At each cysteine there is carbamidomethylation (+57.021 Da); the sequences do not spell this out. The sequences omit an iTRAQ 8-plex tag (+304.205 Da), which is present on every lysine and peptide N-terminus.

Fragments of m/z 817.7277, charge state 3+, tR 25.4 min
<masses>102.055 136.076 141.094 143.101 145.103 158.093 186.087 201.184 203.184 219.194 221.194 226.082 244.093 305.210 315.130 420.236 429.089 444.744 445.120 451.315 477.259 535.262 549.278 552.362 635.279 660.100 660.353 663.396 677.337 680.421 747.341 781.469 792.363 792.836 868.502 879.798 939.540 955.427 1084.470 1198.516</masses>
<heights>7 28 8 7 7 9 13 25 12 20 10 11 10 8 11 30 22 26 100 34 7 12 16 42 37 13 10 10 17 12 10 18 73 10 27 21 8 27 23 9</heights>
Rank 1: DEQDYENAENASTQTK
Estimated probability: 0.99
Close rivals: none in contention
PTMs: only the fixed ones
Mass error: -1.9 ppm
Share of listed intensity explained: 54%
Backbone bonds with an ion: 13 of 15
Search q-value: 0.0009
Source protein: G kinase anchoring protein 1 (Gkap1, A0A8L2RA95)
Protein positions: 118-133
Fragment ions:
792.363,b4
552.362,y2
451.315,y1
420.236,b1
136.076,Y immonium
868.502,y5
955.427,b5
1084.470,b6
781.469,y4
677.337,b3
549.278,b2
186.087,NA internal
680.421,y3
315.130,ENA internal
663.396,y3-NH3
244.093,QD internal
1198.516,b7
158.093,NA-CO internal
305.210,tag ion
939.540,y6
102.055,E immonium

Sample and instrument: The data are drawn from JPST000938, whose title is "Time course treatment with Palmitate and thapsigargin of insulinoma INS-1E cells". The sample material stems from Rattus rattus. Digest: trypsin. Run on LTQ Orbitrap Velos, fragmented with HCD.